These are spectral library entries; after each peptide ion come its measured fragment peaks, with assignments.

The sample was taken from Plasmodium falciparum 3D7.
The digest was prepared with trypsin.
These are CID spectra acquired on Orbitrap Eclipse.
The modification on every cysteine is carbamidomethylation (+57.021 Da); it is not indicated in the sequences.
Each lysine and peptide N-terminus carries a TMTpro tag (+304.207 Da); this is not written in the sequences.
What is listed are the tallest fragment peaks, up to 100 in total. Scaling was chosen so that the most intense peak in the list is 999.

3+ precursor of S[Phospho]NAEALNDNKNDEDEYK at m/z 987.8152
1) 881.9603 999 "y9++"
2) 938.9869 656 "b12-H3PO4++"
3) 743.4263 576 "y3+"
4) 1351.6643 564
5) 1061.0205 543 "b14-H3PO4++"
6) 1101.5485 507 "b8-H3PO4+"
7) 1088.5538 414 "y13++"
8) 1053.0269 296 "y12++"
9) 943.8104 283
10) 961.1595 280
11) 919.8305 245
12) 688.3589 243 "b4-H3PO4+"
13) 1199.5292 238 "b8+"
14) 1343.1514 231
15) 614.3832 226 "y2+"
16) 873.4482 210 "b10++"
17) 1216.5706 197 "y7+"
18) 451.3203 195 "y1+"
19) 1207.0735 195 "b16-H3PO4++"
20) 824.9426 192 "y8++"
21) 1125.5432 172 "b15-H3PO4++"
22) 1245.6168 170 "y16++"
23) 1308.6367 161
24) 858.4545 152 "y4+"
25) 1280.1273 150
26) 824.4491 150 "b10-H3PO4++"
27) 1052.5103 150 "b13++"
28) 725.4155 143 "y3-H2O+"
29) 969.4848 137 "y5-H2O+"
30) 930.4731 134 "b11++"
31) 759.3956 132 "b5-H3PO4+"
32) 1110.0078 131 "b14++"
33) 1351.1677 125
34) 881.4655 124 "b11-H3PO4++"
35) 1003.5079 121 "b13-H3PO4++"
36) 872.9531 118 "y9-H2O++"
37) 872.4808 115 "b6-H3PO4+"
38) 1317.6472 110
39) 938.4833 102
40) 943.4772 94
41) 1188.5952 92 "y15++"
42) 1198.5571 88 "y7-H2O+"
43) 786.3348 84 "b4+"
44) 374.2362 83
45) 1237.1040 83 "y16-NH3++"
46) 1084.5143 82 "b7+"
47) 996.4915 75 "y11++"
48) 1342.6539 74
49) 970.4614 74 "b6+"
50) 1153.0785 73 "y14++"
51) 1337.1417 73
52) 929.9853 69
53) 1400.6552 67
54) 963.4508 67
55) 857.3758 66 "b5+"
56) 1215.5881 66 "b9-H3PO4+"
57) 1256.0624 66 "b16++"
58) 1334.6451 64
59) 967.4501 63
60) 1271.6141 58
61) 1316.1475 58
62) 968.6580 57
63) 1144.0668 56 "y14-H2O++"
64) 1307.1355 56
65) 963.6981 55
66) 940.1513 52
67) 1174.5322 47 "b15++"
68) 1012.5152 44
69) 1117.0315 44
70) 1762.9216 43 "y9+"
71) 1601.7882 42
72) 559.3159 42 "b3-H3PO4+"
73) 934.1278 42
74) 1047.3220 42
75) 1052.0179 42
76) 943.1450 41
77) 488.2777 39 "b2-H3PO4+"
78) 1079.5533 39 "y13-H2O++"
79) 963.9299 38
80) 934.8051 37
81) 1602.7642 37
82) 1060.5242 36
83) 967.9184 36
84) 1392.1504 36
85) 1360.6700 36
86) 1253.8817 36
87) 1119.5620 35
88) 921.9558 35 "b11-NH3++"
89) 305.2140 35 "intact tag"
90) 938.7395 34
91) 1607.7892 33
92) 1208.0614 32
93) 1722.8174 32
94) 742.4237 32
95) 1193.5835 32
96) 1103.5159 32
97) 1357.1499 32
98) 913.8254 31
99) 1365.6390 31
100) 994.9940 31
How sure: firm, 99%

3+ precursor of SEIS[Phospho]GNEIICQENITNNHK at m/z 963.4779
1) 914.5005 999
2) 917.5140 481 "y5+"
3) 1229.6720 466 "b9-H3PO4+"
4) 1116.5874 383 "b8-H3PO4+"
5) 1315.6559 366
6) 451.3211 328 "y1+"
7) 919.1389 294
8) 502.2558 228
9) 588.3806 209 "y2+"
10) 1044.5278 209 "y15++"
11) 781.3911 202 "y10++"
12) 1307.1438 200
13) 1315.1553 198
14) 703.3970 182 "b4-H3PO4+"
15) 1003.5027 180 "b7-H3PO4+"
16) 837.9327 176 "y11++"
17) 1144.6407 159 "y7+"
18) 816.4664 159 "y4+"
19) 947.4365 157
20) 938.9523 152
21) 1170.5647 147 "b18-H3PO4++"
22) 521.2902 141 "b2+"
23) 1561.7706 134 "y10+"
24) 572.8242 132 "y7++"
25) 1327.6477 130 "b9+"
26) 947.2682 124
27) 900.4879 122 "y5-NH3+"
28) 936.8213 122
29) 939.4144 122
30) 937.4672 117
31) 558.7978 116
32) 1646.7998 115 "b12-H3PO4+"
33) 634.3742 114 "b3+"
34) 939.2012 108
35) 1389.7012 107 "b10-H3PO4+"
36) 1306.6455 105
37) 772.8794 103 "y10-NH3++"
38) 702.4228 101 "y3+"
39) 1214.5643 101 "b8+"
40) 913.4736 94
41) 944.2813 93
42) 898.4384 92
43) 905.9933 91
44) 1273.6793 90 "y8+"
45) 459.2607 87 "y5++"
46) 1135.5803 87 "y17-H3PO4++"
47) 898.1308 86
48) 829.4207 85 "y11-NH3++"
49) 894.4738 84 "y12++"
50) 1179.5713 79
51) 947.1031 78
52) 1030.5981 77 "y6+"
53) 874.4602 75 "b6-H3PO4+"
54) 1544.7496 72 "y10-NH3+"
55) 1079.0394 71 "y16-H3PO4++"
56) 1162.0524 71
57) 918.8087 68
58) 1101.4795 67 "b7+"
59) 860.4103 67
60) 1075.2655 63
61) 1220.0554 62 "b18++ 13C"
62) 944.1041 60
63) 894.7040 59
64) 823.9061 58
65) 1873.9250 58 "b14-H3PO4+"
66) 938.7126 58
67) 1280.1361 56
68) 946.9515 56
69) 1674.8545 56 "y11+"
70) 915.8141 56
71) 1517.7544 53 "b11-H3PO4+"
72) 890.4301 51
73) 860.6125 50
74) 515.8030 49 "y6++"
75) 1306.1476 48
76) 388.2892 47
77) 1760.8448 47 "b13-H3PO4+"
78) 1384.7177 46 "y9-NH3+"
79) 1036.0164 45 "y15-NH3++"
80) 916.4894 45
81) 905.4891 44
82) 1300.1383 44
83) 763.8682 43
84) 1070.5341 43
85) 914.9097 42
86) 1314.6544 42
87) 1235.1138 39
88) 799.4410 39 "y4-NH3+"
89) 899.4998 39 "y5-H2O+"
90) 1401.7417 39 "y9+"
91) 1364.1492 38
92) 418.1404 38 "internal CQE"
93) 437.7337 37
94) 305.2149 36 "intact tag"
95) 532.1836 36 "internal CQEN"
96) 1219.5590 36 "b18++"
97) 685.3971 36 "y3-NH3+"
98) 1148.5665 36
99) 1128.0278 35 "y16++"
100) 914.7054 35
How sure: firm, 99%

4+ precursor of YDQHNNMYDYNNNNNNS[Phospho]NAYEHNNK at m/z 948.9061
1) 883.4877 999
2) 583.3052 311 "b2+"
3) 743.3238 292 "b9++"
4) 910.4747 242
5) 911.6447 160
6) 1154.4958 151 "y16++"
7) 538.7577 149 "b6++"
8) 604.2783 143 "b7++"
9) 910.1426 131
10) 911.8947 129
11) 877.8166 121
12) 889.4911 101
13) 824.8558 94 "b10++"
14) 685.8099 94 "b8++"
15) 679.4063 89 "y3+"
16) 1105.5027 88 "y16-H3PO4++"
17) 1032.4410 85
18) 711.3641 84 "b3+"
19) 881.8779 81 "b11++"
20) 734.8113 77 "b9-NH3++"
21) 1026.7653 73
22) 1145.9845 73 "y16-NH3++"
23) 848.4261 69 "b4+"
24) 1065.0996 66
25) 565.3634 65 "y2+"
26) 1096.9893 63
27) 1212.0035 63 "y17++"
28) 1244.5430 62 "y18-H3PO4++"
29) 1163.0134 62 "y17-H3PO4++"
30) 1015.9472 62
31) 451.3203 62 "y1+"
32) 1023.9691 60 "y15-H3PO4++"
33) 911.3976 59
34) 481.7364 58 "b5++"
35) 1236.0332 58
36) 816.4657 55 "y4+"
37) 907.3901 54
38) 1072.9586 51 "y15++"
39) 877.4846 49
40) 852.9037 46 "y12-H3PO4++"
41) 1015.4551 45
42) 647.3293 43 "y8++"
43) 966.9491 43 "y14-H3PO4++"
44) 1293.5308 42 "y18++"
45) 884.5168 41
46) 1059.4232 40
47) 738.8618 39 "y10-H3PO4++"
48) 648.3899 38
49) 936.1411 38
50) 810.8578 37
51) 1052.9415 37 "b14++"
52) 1178.8365 35
53) 671.8122 35
54) 795.8831 34 "y11-H3PO4++"
55) 901.9001 34 "y12++"
56) 909.9268 34 "y13-H3PO4++"
57) 1203.4894 33 "y17-NH3++"
58) 554.7896 31 "y6++"
59) 681.8402 31 "y9-H3PO4++"
60) 1044.4288 31 "b14-NH3++"
61) 995.9202 30 "b13++"
62) 1201.4928 30 "b17-H3PO4++"
63) 424.7142 30 "b4++"
64) 1088.4744 29
65) 844.8765 29 "y11++"
66) 1296.1522 29
67) 873.3657 29 "b11-NH3++"
68) 1020.7584 28
69) 1174.8329 28
70) 627.8882 28
71) 1109.9633 28 "b15++"
72) 1227.5215 27
73) 1485.6365 27 "b9+"
74) 1076.7617 27 "b23+++"
75) 1071.1031 26
76) 987.4084 26 "b13-NH3++"
77) 1367.0792 26 "y20-H3PO4++"
78) 408.7355 26 "y4++"
79) 901.4133 26
80) 1358.5717 26
81) 1167.4839 25
82) 1207.5385 25
83) 1108.5708 25 "y6+"
84) 936.3885 25
85) 1064.4448 25 "y15-NH3++"
86) 1285.0223 25 "y18-NH3++"
87) 907.1439 25
88) 1006.9416 24
89) 756.9307 24
90) 530.2456 24 "b6-NH3++"
91) 904.8000 24
92) 1000.9965 24
93) 899.9570 23
94) 1489.5775 23
95) 747.4581 23
96) 590.2830 23
97) 1137.4714 23
98) 1038.1127 23
99) 677.2992 23 "b8-NH3++"
100) 1026.4351 22
How sure: firm, 99%